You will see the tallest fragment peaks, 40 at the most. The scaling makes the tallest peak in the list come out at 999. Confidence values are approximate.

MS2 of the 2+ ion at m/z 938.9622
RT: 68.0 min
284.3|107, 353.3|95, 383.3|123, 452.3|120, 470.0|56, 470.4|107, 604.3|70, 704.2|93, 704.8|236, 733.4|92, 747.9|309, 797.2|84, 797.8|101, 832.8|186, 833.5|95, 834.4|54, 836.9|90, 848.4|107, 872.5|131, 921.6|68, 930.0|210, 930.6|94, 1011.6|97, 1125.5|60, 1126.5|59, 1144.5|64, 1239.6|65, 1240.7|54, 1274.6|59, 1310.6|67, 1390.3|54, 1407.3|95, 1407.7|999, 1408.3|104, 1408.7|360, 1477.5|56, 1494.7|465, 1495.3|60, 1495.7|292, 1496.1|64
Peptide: IVAVSPANNYDEGTGELK (99%)
Elemental formula: C81H129N21O30
Monoisotopic mass: 1875.9214 Da
Cleavages seen: 10 of 17
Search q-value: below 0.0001
From protein: Small ribosomal subunit protein mS35 mitochondrial conserved domain-containing protein (AB1Y20_020477, A0AB34JZF4)
Position in protein: 148-165
Residues the ladder does not order: I1-V2, N9-Y10, G13-K18
Ion assignments: 284.3: b3, 383.3: b4, 452.3: b5-H2O, 470.4: b5, 604.3: y6, 704.8: y13 2+, 733.4: y7, 747.9: y14 2+, 797.8: y15 2+, 832.8: y16 2+, 848.4: y8, 930.0: precursor-H2O 2+, 1011.6: y9 or b10-H2O, 1125.5: y10, 1144.5: b11, 1239.6: y11, 1240.7: y11 iso1, 1310.6: y12, 1407.7: y13, 1477.5: y14-NH3, 1494.7: y14

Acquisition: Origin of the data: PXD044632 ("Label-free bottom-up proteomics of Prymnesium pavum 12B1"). This sample is of Prymnesium parvum origin. Sample conditions: strain: 12B1; material: lyophilized cell pellet; extract: tryptic peptides (urea/SDS lysate). The digestion used trypsin. The spectra come from Orbitrap Fusion, and fragmentation was by CID. Fragment m/z values are accurate only to about 0.5.